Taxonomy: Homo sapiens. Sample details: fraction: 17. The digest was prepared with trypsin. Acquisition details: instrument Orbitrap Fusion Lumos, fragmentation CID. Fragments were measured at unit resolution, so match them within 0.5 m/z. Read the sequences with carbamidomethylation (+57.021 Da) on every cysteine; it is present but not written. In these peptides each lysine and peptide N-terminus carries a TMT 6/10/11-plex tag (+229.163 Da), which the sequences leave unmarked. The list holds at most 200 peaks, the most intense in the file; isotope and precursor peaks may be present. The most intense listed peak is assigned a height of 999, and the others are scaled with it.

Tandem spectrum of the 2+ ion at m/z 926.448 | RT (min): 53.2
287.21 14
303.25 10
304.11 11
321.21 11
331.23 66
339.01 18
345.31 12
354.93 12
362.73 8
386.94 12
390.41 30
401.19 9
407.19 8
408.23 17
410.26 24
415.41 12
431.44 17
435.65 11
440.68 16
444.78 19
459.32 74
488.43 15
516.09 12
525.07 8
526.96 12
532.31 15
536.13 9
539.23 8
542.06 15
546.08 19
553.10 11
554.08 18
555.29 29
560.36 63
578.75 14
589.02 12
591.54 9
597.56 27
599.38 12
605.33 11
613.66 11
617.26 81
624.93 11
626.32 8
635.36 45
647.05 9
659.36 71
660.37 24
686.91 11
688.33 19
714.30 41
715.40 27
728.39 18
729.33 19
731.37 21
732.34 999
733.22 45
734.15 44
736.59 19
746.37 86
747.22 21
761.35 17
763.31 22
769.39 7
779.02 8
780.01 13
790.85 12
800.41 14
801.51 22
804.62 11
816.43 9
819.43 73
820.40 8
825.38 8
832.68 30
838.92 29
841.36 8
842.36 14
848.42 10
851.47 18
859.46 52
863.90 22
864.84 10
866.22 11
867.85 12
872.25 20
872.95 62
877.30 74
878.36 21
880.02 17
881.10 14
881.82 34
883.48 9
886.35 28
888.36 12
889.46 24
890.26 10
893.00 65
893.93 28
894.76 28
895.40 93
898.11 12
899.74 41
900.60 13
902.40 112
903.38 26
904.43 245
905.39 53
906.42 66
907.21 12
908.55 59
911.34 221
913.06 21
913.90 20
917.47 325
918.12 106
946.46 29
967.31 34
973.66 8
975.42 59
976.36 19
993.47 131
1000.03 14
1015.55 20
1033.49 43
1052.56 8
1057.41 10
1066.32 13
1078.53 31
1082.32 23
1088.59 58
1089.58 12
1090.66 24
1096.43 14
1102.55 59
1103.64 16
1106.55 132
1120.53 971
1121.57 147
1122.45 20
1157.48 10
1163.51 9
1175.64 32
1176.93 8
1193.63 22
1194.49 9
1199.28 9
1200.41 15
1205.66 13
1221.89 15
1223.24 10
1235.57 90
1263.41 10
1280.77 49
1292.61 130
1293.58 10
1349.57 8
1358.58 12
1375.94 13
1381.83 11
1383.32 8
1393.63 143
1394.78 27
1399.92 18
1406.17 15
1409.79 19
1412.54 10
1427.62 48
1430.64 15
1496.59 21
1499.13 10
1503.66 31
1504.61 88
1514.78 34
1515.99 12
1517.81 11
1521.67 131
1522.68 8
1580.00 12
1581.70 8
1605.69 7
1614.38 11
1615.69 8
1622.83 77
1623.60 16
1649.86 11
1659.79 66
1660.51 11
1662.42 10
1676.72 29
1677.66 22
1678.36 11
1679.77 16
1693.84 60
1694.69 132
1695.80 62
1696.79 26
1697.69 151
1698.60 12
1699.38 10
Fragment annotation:
y5: 659.36
y6 +S: 746.37
y7 +I: 859.46
y8 +S: 946.46
y9 +S: 1033.49
y10 +S: 1120.53
y11 +D: 1235.57
y12 +G: 1292.61
y13 +T: 1393.63
y14 +Q: 1521.67
b1 +T: 331.23
b2 +Q: 459.32
b3 +T: 560.36
b4 +G: 617.26
b5 +D: 732.34
b6 +S: 819.43
b7 +S: 906.42
b8 +S: 993.47
b9 +I: 1106.55
b10 +S: 1193.63
b11 +S: 1280.77
b12 +F: 1427.62
b13 +S: 1514.78
y4-NH3: 555.29
y9-H2O: 1015.55
y10-H2O: 1102.55
y14-H2O: 1503.66
y14-NH3: 1504.61
b5-H2O: 714.30
b6-H2O: 801.51
b7-NH3: 889.46
b8-H2O: 975.42
b9-H2O: 1088.59
b10-H2O: 1175.64
b14-H2O: 1659.79
a9: 1078.53
precursor-H2O++: 917.47
y5 M+1: 660.37
b5 M+1: 733.22
y6 M+1: 747.22
b6 M+1: 820.40
b7-NH3 M+1: 890.26
b8-H2O M+1: 976.36
b9-H2O M+1: 1089.58
y10-H2O M+1: 1103.64
y10 M+1: 1121.57
b10 M+1: 1194.49
y12 M+1: 1293.58
y13 M+1: 1394.78
y14 M+1: 1522.68
Interpretation: TQTGDSSSISSFSYR
Confidence in the match: 99%
Alternative assignments: -
Modifications: only the fixed ones
Chemical formula: C75[13C]4H123N20[15N]O30
Calculated mass: 1850.8849 Da
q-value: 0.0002
Source protein: GRIP1-associated protein 1 (GRIPAP1, Q4V328)
Residues: 659-673
Organism: Homo sapiens
Order taken from the database: Y14-R15